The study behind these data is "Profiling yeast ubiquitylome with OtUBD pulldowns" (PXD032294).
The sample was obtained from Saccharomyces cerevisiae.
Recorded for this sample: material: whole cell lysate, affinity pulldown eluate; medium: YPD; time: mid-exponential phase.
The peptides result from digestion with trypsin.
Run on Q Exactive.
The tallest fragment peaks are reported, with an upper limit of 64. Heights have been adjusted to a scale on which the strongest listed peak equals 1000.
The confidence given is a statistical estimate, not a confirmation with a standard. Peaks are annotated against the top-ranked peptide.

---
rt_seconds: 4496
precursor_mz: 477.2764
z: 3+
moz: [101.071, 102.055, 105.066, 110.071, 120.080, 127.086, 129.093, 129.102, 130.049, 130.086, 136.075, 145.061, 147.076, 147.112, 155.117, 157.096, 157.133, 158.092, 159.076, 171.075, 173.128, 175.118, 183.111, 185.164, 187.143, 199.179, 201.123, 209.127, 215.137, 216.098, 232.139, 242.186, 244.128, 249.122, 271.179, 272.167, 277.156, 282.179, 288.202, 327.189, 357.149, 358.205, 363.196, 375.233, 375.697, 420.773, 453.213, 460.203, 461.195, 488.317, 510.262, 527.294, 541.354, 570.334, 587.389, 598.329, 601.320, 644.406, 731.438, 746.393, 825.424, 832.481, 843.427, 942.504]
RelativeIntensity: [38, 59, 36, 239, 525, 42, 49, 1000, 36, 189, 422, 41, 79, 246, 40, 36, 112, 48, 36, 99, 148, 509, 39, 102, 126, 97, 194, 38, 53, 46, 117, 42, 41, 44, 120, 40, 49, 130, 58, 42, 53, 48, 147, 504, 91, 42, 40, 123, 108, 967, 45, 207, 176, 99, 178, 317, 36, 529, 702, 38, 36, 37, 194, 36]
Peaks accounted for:
y1 +R: 175.118
y2 +L: 288.202
y3 +S: 375.233
y4 +I: 488.317
y5 +V: 587.389
y6 +G: 644.406
y7 +S: 731.438
y8 +T: 832.481
b2 +KL: 242.186
b6: 527.294
b7 +A: 598.329
b10 +TSG: 843.427
b11 +V: 942.504
y1-NH3: 158.092
y2-NH3: 271.179
y3-NH3: 358.205
b3-NH3: 282.179
b6-NH3: 510.262
b10-H2O: 825.424
a7: 570.334
internal-GV-CO: 129.102
internal-SG: 145.061
internal-GV: 157.096
internal-IS-CO: 173.128
internal-IS-H2O: 183.111
internal-IS: 201.123
internal-SGV: 244.128
Proposed peptide: KLGGGNATSGVISLR
Estimated confidence: near certain
Modified residues: none; Calculated mass: 1428.8049 Da; Error: +1.7 ppm; Matched intensity: 62%; Bond coverage: 10 of 14; Source protein: Midasin (MDN1, Q12019); Location: 1601-1615; Residues the ladder does not order: K1-L2, G3-N6